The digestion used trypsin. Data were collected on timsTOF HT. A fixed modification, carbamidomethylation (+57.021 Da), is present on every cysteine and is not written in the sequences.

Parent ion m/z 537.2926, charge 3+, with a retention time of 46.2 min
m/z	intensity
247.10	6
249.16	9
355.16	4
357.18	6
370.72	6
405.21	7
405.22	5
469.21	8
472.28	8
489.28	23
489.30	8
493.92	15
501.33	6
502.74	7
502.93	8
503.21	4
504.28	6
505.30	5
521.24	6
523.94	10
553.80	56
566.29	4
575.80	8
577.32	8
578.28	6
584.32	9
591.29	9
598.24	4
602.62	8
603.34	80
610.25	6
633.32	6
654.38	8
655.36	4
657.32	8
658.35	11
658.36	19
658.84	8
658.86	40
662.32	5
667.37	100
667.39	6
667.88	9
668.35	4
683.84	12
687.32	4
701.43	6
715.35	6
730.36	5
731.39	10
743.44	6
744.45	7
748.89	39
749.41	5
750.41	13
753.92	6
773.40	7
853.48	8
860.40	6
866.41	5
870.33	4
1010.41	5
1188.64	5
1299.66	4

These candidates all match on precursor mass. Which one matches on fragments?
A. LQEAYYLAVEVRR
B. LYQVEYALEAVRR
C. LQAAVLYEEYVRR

The answer is B, LYQVEYALEAVRR.

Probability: 99%
Annotation: 501.33 [y4], 743.44 [y6], 489.28 [y8 2+], 553.80 [y9 2+], 603.34 [y10 2+], 667.37 [y11 2+], 748.89 [y12 2+], 405.21 [b3], 504.28 [b4], 633.32 [b5], 1188.64 [y10-NH3], 658.36 [y11-H2O 2+], 658.86 [y11-NH3 2+], 249.16 [a2]